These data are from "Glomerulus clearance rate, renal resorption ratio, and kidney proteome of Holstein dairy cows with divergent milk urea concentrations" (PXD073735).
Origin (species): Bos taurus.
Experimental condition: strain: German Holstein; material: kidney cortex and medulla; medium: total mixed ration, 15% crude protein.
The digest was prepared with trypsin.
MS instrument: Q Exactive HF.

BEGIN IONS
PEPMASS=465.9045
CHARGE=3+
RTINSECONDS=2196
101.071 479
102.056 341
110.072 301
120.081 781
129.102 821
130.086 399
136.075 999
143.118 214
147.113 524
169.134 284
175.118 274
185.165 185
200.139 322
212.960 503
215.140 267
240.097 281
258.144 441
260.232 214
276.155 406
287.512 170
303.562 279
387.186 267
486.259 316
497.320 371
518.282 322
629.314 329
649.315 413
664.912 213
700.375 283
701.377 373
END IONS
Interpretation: KELDYTQLEEK (confidence 0.99)
Matched intensity: 53%
Bonds covered: 6 of 10
Species: Bos taurus
Precursor neutral mass: 1394.692 Da
Stretches of unproven order: K1-E2, L3-D4, T6-Q7, L8-E9
Fragment annotation:
- 101.071: immonium Q
- 102.056: immonium E
- 129.102: y1-H2O+
- 130.086: y1-NH3+
- 136.075: immonium Y
- 147.113: y1+
- 258.144: b2+
- 276.155: y2+
- 387.186: y3-H2O+
- 486.259: b4+
- 518.282: y4+
- 629.314: y5-NH3+
- 649.315: b5+